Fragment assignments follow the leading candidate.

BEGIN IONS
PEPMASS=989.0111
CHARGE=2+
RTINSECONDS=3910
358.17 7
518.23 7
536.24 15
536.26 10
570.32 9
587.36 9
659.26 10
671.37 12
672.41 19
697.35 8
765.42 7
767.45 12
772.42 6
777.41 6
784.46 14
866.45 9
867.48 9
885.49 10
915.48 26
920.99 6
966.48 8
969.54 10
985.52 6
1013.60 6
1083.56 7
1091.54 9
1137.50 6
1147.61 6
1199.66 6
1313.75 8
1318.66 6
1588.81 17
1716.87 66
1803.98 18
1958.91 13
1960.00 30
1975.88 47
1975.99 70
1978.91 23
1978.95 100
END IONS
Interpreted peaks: 536.24 y4 | 570.32 b5 | 671.37 b6 | 784.46 b7 | 885.49 b8 | 1013.60 b9 | 1199.66 b11 | 1588.81 b14 | 1716.87 b15 | 915.48 b16^2 | 518.23 y4-H2O | 867.48 b8-H2O
Possible sequences: {"VLDELTLTKADLEM[+15.9949]QIE": "very strong"}
Modifications: oxidation on M14
Chemical formula: C85H145N19O32S
Precursor error: +2.7 ppm
Explained intensity: 29%
Backbone bonds with an ion: 10 of 16
Protein: Keratin, type I cytoskeletal 10 (KRT10, P13645)
Position in protein: 258-274
Organism: Homo sapiens
Measured neutral mass: 1976.008 Da

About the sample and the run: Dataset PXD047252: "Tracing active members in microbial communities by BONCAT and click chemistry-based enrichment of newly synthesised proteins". The study covers Saccharomyces cerevisiae and Escherichia coli str. K-12 substr. W3110. Sample conditions: material: biogas reactor cell suspension; treatment: ethanol with azidohomoalanine; time: 24 h; extract: newly synthesised protein eluate (amino acid-blocked streptavidin beads). The protease used was trypsin. Data were collected on Bruker Daltonics timsTOF series.